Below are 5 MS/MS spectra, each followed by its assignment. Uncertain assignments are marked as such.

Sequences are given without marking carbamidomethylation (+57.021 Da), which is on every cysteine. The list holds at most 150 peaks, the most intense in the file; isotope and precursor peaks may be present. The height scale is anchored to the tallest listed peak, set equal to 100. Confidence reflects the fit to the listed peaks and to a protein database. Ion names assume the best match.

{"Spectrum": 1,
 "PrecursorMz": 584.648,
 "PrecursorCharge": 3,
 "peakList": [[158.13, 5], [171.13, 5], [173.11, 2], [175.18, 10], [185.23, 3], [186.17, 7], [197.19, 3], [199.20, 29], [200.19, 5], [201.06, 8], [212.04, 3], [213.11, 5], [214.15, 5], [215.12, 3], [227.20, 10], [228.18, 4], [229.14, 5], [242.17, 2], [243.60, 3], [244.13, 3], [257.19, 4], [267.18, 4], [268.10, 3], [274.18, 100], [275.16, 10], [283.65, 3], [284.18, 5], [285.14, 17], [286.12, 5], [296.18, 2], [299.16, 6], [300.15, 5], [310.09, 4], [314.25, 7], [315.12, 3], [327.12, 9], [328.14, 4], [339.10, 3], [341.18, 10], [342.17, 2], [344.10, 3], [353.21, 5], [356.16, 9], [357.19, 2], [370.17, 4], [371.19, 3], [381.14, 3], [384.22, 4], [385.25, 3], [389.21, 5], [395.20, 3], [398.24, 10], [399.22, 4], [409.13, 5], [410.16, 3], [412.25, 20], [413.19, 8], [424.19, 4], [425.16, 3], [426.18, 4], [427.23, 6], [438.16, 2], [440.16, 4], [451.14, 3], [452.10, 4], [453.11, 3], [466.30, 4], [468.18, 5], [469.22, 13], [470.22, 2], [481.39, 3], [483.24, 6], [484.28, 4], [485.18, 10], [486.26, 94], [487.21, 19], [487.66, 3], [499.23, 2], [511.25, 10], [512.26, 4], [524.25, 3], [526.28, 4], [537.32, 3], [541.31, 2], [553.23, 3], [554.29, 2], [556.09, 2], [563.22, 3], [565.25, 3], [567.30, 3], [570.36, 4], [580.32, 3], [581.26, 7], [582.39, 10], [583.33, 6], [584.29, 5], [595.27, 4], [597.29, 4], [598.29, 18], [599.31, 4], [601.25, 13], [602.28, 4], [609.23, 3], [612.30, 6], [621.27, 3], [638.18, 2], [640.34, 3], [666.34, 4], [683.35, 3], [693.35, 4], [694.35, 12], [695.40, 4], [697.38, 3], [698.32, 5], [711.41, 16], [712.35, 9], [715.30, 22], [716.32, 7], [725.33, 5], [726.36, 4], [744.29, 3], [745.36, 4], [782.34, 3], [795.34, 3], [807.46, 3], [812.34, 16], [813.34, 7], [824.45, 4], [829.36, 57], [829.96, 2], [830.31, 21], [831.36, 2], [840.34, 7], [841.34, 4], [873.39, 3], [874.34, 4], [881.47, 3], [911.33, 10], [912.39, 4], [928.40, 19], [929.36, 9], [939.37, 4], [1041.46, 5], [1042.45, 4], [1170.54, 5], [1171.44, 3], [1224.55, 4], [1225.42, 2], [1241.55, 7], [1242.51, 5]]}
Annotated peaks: y1 +R at 175.18 | y2 +V at 274.18 | y3 +D at 389.21 | y4 +P at 486.26 | y5 +D at 601.25 | y6 +N at 715.30 | y7 +N at 829.36 | y8 +V at 928.40 | y9 +I at 1041.46 | y10 +E at 1170.54 | y11 +A at 1241.55 | b2 +LI at 227.20 | b3 +N at 341.18 | b4 +A at 412.25 | b5 +V at 511.25 | b6 +A at 582.39 | b7 +E at 711.41 | b7^2 at 356.16 | b8 +I at 824.45 | y4-NH3 at 469.22 | y7-NH3 at 812.34 | b7-NH3 at 694.35 | a2 at 199.20 | y4-NH3 M+1 at 470.22 | y4 M+1 at 487.21 | y5 M+1 at 602.28 | b7-NH3 M+1 at 695.40 | b7 M+1 at 712.35 | y6 M+1 at 716.32 | y7-NH3 M+1 at 813.34 | y8 M+1 at 929.36 | y9 M+1 at 1042.45 | y10 M+1 at 1171.44 | y11 M+1 at 1242.51
First choice: LINAVAEIVNNDPDVR, probability 99%
Modifications: none | Formula: C75H126N22O26 | Monoisotopic mass: 1750.9214 Da | Observed mass: 1750.922 Da

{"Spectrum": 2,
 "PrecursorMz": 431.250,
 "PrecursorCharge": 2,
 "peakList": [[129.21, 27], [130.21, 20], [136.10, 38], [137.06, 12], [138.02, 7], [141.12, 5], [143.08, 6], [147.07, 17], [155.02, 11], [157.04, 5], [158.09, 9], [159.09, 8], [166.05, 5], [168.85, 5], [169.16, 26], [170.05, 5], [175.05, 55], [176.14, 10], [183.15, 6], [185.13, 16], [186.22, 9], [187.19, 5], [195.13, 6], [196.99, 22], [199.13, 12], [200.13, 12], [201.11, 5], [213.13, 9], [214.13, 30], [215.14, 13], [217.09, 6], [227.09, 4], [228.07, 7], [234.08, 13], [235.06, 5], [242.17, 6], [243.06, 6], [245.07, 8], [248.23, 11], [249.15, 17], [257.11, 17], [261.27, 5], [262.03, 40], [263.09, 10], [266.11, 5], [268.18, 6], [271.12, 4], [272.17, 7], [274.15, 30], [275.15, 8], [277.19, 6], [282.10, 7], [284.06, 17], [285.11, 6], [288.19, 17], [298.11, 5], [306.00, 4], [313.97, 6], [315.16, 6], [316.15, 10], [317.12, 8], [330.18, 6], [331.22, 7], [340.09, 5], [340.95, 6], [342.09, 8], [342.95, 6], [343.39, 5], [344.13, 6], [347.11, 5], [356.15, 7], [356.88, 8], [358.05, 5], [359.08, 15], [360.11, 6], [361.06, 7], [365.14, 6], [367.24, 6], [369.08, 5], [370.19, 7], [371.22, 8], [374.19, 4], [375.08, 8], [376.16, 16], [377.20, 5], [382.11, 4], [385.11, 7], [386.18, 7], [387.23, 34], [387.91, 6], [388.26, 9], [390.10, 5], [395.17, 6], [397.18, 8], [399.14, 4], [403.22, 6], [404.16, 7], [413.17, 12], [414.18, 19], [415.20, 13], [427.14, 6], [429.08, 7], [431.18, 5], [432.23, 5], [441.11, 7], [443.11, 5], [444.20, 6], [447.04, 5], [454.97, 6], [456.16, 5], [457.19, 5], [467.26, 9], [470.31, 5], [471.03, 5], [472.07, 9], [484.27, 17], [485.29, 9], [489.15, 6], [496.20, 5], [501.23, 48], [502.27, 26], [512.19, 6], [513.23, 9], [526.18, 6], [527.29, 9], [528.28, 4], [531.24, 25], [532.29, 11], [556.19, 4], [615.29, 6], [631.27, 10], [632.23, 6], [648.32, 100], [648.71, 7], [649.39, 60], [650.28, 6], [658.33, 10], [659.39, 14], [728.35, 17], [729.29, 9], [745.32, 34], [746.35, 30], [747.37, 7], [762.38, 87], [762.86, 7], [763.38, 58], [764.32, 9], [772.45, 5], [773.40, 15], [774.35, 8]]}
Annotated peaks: y1 +R at 175.05 | y2 +V at 274.15 | y3 +I at 387.23 | y4 +N at 501.23 | y5 +F at 648.32 | y6 +N at 762.38 | b2 +VN at 214.13 | b3 +F at 361.06 | y1-NH3 at 158.09 | y2-NH3 at 257.11 | y4-NH3 at 484.27 | b2-NH3 at 196.99 | b3-NH3 at 344.13
First choice: VNFNIVR, probability 99%
Modifications: none | Formula: C39H64N12O10 | Monoisotopic mass: 860.4868 Da | Observed mass: 860.485 Da

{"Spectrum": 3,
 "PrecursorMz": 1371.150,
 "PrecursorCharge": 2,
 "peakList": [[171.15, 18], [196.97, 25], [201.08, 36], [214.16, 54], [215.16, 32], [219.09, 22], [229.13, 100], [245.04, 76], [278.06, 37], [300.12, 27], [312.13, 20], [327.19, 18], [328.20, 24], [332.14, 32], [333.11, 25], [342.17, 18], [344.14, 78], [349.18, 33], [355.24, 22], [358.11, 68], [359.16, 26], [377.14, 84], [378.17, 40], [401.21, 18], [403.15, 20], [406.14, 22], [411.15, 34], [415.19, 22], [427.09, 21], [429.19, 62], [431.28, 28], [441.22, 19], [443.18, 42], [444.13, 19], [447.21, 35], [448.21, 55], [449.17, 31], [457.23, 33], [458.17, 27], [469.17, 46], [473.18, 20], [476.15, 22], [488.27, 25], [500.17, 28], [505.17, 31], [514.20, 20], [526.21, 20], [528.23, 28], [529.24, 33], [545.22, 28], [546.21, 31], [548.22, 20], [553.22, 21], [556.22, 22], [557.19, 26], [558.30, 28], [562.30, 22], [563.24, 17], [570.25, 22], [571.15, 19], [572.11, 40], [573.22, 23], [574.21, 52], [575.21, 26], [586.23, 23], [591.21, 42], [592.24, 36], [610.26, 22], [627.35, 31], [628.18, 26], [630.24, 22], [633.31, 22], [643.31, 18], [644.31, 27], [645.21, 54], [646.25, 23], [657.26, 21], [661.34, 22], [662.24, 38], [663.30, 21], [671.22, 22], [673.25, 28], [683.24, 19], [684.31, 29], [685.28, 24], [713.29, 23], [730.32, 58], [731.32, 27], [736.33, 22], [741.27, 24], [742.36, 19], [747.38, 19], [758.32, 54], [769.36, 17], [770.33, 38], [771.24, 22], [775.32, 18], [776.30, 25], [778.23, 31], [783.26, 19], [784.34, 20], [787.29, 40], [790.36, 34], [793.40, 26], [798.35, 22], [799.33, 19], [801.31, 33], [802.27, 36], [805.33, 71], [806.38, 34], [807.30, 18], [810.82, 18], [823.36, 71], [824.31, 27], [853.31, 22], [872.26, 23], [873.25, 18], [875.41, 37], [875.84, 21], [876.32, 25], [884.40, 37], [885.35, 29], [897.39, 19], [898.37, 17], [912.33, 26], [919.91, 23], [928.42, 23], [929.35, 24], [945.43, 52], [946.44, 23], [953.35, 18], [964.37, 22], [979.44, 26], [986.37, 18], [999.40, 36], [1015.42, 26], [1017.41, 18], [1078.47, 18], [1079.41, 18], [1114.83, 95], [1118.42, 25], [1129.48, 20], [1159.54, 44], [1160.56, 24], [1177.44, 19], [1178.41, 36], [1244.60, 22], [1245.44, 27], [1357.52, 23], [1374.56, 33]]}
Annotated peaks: y2 +IS at 219.09 | y4 +VE at 447.21 | y5 +V at 546.21 | y7 +DE at 790.36 | b2 +VN at 214.16 | b3 +Y at 377.14 | b4 +A at 448.21 | b5 +G at 505.17 | b8 +SSG at 736.33 | b9 +S at 823.36 | b12 +PTG at 1078.47 | b13 +V at 1177.44 | b2-NH3 at 196.97 | b4-NH3 at 431.28 | b5-NH3 at 488.27 | b6-H2O at 574.21 | b7-H2O at 661.34 | b7-NH3 at 662.24 | b9-H2O at 805.33 | a3 at 349.18 | b7-NH3 M+1 at 663.30 | b9-H2O M+1 at 806.38 | b9 M+1 at 824.31
First choice: VNYAGSSGSPTGVNTNNFAIDEVVEIS, probability 90%
Modifications: none | Formula: C117H181N31O45 | Monoisotopic mass: 2740.2828 Da | Observed mass: 2740.285 Da

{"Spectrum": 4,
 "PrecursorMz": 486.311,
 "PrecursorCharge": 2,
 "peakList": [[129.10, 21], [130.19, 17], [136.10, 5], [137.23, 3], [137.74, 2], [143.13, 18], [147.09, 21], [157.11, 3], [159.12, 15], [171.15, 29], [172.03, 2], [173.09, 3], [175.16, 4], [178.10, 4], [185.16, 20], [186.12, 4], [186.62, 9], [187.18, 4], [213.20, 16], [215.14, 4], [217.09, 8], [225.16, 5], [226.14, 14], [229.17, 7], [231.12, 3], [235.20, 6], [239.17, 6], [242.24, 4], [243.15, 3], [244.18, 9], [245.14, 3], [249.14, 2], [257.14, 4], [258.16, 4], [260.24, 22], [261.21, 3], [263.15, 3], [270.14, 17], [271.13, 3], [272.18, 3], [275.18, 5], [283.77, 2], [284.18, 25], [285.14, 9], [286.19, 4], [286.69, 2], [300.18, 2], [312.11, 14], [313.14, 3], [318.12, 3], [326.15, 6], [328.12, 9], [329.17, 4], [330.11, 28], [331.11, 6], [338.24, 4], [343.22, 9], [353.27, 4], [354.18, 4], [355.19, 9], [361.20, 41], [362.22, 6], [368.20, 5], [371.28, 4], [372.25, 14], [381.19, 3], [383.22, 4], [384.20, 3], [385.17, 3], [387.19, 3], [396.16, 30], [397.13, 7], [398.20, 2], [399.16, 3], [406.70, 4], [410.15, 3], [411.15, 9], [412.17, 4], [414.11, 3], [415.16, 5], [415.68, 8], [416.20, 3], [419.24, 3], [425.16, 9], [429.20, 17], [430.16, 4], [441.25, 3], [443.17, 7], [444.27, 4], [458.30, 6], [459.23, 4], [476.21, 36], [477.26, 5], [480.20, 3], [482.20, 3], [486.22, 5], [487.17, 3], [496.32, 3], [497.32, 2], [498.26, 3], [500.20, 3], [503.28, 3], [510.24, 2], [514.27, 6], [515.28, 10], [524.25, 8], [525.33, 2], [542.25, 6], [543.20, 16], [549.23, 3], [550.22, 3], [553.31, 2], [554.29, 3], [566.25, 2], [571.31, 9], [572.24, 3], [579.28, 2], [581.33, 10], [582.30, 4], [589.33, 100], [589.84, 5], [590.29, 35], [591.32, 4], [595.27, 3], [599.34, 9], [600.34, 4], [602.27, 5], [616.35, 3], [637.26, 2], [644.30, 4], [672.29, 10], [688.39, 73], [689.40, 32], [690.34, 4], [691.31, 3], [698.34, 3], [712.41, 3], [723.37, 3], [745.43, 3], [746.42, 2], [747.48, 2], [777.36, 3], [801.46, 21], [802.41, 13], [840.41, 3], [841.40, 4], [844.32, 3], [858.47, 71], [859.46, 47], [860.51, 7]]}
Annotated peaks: y1 +K at 147.09 | y2 +L at 260.24 | y3 +T at 361.20 | y4 +D at 476.21 | y5 +L at 589.33 | y6 +V at 688.39 | y7 +L at 801.46 | y8 +G at 858.47 | b2 +LG at 171.15 | b3 +L at 284.18 | b4 +V at 383.22 | b5 +L at 496.32 | b7 +DT at 712.41 | y1-H2O at 129.10 | y3-H2O at 343.22 | y5-H2O at 571.31 | a2 at 143.13 | a4 at 355.19 | y3 M+1 at 362.22 | y6 M+1 at 689.40 | y7 M+1 at 802.41 | y8 M+1 at 859.46
First choice: LGLVLDTLK, probability 99%
Modifications: none | Formula: C45H82N10O13 | Monoisotopic mass: 970.6063 Da | Observed mass: 970.607 Da

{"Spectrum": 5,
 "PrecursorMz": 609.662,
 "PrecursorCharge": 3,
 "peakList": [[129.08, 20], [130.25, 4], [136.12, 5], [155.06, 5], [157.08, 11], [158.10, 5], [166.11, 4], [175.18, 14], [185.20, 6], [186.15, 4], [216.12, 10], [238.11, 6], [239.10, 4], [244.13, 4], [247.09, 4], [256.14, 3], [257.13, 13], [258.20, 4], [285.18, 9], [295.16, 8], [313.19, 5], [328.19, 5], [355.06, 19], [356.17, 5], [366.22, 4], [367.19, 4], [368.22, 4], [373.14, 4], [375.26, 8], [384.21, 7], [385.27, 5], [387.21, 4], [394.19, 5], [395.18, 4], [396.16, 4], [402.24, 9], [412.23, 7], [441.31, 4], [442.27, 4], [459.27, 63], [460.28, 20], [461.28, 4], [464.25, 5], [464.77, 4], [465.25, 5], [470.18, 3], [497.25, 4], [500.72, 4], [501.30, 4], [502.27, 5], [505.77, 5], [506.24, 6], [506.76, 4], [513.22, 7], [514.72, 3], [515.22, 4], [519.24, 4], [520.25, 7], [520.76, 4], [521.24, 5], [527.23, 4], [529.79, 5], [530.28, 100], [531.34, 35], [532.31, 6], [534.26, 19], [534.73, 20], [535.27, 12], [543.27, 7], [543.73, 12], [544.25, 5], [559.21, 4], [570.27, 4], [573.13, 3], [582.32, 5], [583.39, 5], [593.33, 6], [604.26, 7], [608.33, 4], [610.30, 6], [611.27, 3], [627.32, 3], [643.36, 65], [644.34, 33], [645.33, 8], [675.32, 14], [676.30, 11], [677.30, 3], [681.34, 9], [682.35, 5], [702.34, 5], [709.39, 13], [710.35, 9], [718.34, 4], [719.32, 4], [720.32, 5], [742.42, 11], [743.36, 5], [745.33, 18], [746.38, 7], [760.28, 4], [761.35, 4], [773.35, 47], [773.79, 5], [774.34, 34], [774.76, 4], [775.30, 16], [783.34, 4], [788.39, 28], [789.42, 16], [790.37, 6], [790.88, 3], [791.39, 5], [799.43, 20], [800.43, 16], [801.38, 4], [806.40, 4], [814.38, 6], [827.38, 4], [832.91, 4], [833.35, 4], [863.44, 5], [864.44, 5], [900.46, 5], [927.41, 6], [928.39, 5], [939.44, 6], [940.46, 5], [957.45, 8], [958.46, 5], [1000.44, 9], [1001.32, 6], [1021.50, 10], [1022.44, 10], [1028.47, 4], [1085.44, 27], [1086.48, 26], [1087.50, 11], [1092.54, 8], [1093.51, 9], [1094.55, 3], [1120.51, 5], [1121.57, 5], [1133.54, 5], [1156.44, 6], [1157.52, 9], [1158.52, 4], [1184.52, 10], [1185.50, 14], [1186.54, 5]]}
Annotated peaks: y1 +R at 175.18 | y4 +GAV at 402.24 | y5 +G at 459.27 | y6 +A at 530.28 | y7 +I at 643.36 | y8 +V at 742.42 | y9 +G at 799.43 | y10 +T at 900.46 | y11 +G at 957.45 | b4 at 534.26 | b6 +PA at 702.34 | b7 +A at 773.35 | b9 +PG at 927.41 | b10 +T at 1028.47 | b11 +G at 1085.44 | b11^2 at 543.73 | b12 +V at 1184.52 | y1-H2O at 157.08 | y2-NH3 at 257.13 | a7 at 745.33 | b11-NH3^2 or b11-H2O^2 at 534.73 | y5 M+1 at 460.28 | y6 M+1 at 531.34 | y7 M+1 at 644.34 | y8 M+1 at 743.36 | y11 M+1 at 958.46
First choice: VMM[+15.9949]RPAAPGTGVIAGGAVR, probability 55% / VM[+15.9949]MRPAAPGTGVIAGGAVR, probability 40%
These differ only in where the modification sits.
Observed mass: 1825.964 Da

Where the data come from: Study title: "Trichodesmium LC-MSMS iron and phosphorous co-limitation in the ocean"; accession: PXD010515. The specimen is from Trichodesmium erythraeum IMS101. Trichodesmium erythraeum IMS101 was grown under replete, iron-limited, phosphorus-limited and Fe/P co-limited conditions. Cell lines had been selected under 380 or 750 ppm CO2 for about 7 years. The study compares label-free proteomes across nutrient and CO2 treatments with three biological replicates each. Experimental condition: strain: IMS101. The digest was prepared with trypsin. Instrument | Orbitrap Fusion. Fragment m/z values are accurate only to about 0.5.